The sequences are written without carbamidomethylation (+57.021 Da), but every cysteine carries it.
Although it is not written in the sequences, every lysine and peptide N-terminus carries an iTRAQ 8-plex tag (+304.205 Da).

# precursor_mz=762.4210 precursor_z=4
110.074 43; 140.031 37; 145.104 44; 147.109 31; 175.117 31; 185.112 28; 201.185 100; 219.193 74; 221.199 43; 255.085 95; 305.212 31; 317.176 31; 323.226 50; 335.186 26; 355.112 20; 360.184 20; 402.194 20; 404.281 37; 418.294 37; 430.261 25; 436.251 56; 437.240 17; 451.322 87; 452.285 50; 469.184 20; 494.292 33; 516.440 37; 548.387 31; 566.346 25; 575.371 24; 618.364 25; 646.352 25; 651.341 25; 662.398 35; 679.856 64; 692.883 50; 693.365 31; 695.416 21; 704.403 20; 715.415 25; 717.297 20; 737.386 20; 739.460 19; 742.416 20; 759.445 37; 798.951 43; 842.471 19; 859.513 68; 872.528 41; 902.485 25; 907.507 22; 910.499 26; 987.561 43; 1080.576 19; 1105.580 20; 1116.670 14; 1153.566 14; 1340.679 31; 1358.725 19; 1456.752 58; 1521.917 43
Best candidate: FHGILDQGEGVLIIFDEPPVDK
Conf.: very high, 99%
PTMs: only the fixed ones
Elemental formula: C127[13C]14H220N32[15N]2O40
Calculated monoisotopic mass: 3045.6636 Da
Intensity explained: 31%
Cleavages seen: 11 of 21
Order not shown by the fragments: H2-G3, Q7-E9, V11-I13, I14-E17, P18-V20
Peak identities:
110.074 43 = immonium H; 140.031 37 = none; 145.104 44 = none; 147.109 31 = none; 175.117 31 = none; 185.112 28 = none; 201.185 100 = none; 219.193 74 = none; 221.199 43 = none; 255.085 95 = none; 305.212 31 = cleaved tag; 317.176 31 = none; 323.226 50 = none; 335.186 26 = none; 355.112 20 = none; 360.184 20 = none; 402.194 20 = none; 404.281 37 = none; 418.294 37 = none; 430.261 25 = y5++; 436.251 56 = none; 437.240 17 = none; 451.322 87 = y1+; 452.285 50 = b1+; 469.184 20 = none; 494.292 33 = none; 516.440 37 = none; 548.387 31 = none; 566.346 25 = y2+; 575.371 24 = none; 618.364 25 = a3+; 646.352 25 = b3+; 651.341 25 = b9++; 662.398 35 = none; 679.856 64 = b10++; 692.883 50 = none; 693.365 31 = none; 695.416 21 = none; 704.403 20 = none; 715.415 25 = none; 717.297 20 = none; 737.386 20 = none; 739.460 19 = none; 742.416 20 = none; 759.445 37 = b4+; 798.951 43 = none; 842.471 19 = b13++; 859.513 68 = y5+; 872.528 41 = b5+; 902.485 25 = none; 907.507 22 = none; 910.499 26 = none; 987.561 43 = b6+; 1080.576 19 = none; 1105.580 20 = none; 1116.670 14 = none; 1153.566 14 = none; 1340.679 31 = b10-H2O+; 1358.725 19 = b10+; 1456.752 58 = none; 1521.917 43 = none

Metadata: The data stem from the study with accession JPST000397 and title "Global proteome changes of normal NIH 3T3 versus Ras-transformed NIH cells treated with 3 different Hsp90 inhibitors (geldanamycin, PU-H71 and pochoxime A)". The sample was prepared from Mus musculus. Sample conditions: material: cultured fibroblast cells; time: 24 h treatment; medium: DMEM with 10% fetal bovine serum; mixed in run: normal NIH-3T3 and Ras-transformed NIH-3T3 cells treated with vehicle (DMSO), geldanamycin, PU-H71 or pochoxime A. Proteins were subjected to digestion with trypsin. The spectra were recorded on TripleTOF 5600.